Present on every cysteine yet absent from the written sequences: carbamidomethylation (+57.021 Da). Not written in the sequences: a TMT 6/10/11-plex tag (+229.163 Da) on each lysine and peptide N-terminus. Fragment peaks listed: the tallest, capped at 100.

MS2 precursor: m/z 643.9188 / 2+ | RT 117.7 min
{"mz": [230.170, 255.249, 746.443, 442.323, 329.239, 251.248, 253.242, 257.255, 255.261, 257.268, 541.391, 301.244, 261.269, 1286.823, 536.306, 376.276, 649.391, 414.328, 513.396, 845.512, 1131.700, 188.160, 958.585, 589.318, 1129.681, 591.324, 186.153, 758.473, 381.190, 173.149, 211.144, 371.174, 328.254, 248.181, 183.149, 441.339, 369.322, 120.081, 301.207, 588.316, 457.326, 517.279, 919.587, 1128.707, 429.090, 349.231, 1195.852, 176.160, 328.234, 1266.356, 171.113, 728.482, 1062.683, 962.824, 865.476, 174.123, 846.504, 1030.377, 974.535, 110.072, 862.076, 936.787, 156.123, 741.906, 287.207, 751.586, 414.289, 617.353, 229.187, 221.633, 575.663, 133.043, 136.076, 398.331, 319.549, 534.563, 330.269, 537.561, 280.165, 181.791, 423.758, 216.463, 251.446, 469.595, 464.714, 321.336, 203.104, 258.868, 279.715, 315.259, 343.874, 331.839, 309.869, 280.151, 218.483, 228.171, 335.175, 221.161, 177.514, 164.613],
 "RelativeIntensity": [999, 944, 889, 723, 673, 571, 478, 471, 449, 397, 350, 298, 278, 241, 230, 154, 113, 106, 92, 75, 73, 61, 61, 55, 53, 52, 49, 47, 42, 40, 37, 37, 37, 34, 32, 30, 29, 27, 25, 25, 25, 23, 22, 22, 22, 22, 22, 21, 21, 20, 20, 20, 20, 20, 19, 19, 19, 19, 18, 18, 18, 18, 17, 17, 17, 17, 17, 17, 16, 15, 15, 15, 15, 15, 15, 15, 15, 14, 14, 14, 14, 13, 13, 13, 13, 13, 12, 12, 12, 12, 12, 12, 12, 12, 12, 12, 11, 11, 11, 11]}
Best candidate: VLVPLCK (prob. 0.99)
Modifications: only the fixed ones
Error: +2.6 ppm
Share of listed intensity explained: 48%
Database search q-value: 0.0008
Residues whose order the peaks leave open: none
Assigned peaks:
- 133.043: Imm-C(cam)
- 230.170: intact tag
- 301.244: a1
- 329.239: b1
- 371.174: int(PLC)
- 376.276: y1
- 414.328: a2
- 442.323: b2
- 513.396: a3
- 536.306: y2
- 541.391: b3
- 649.391: y3
- 746.443: y4
- 845.512: y5
- 1286.823: precursor

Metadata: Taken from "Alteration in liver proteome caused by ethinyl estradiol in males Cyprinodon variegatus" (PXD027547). The sample was sourced from Cyprinodon variegatus. Conditions of this sample: run type: fraction series; material: liver; sex: male; TMT mix: 5 ethinyl estradiol 100 ng/L pools and 5 solvent control (DMSO) pools; time: 7 days exposure. Proteolytic enzyme: trypsin. The mass spectrometer used for acquisition was LTQ Orbitrap Elite.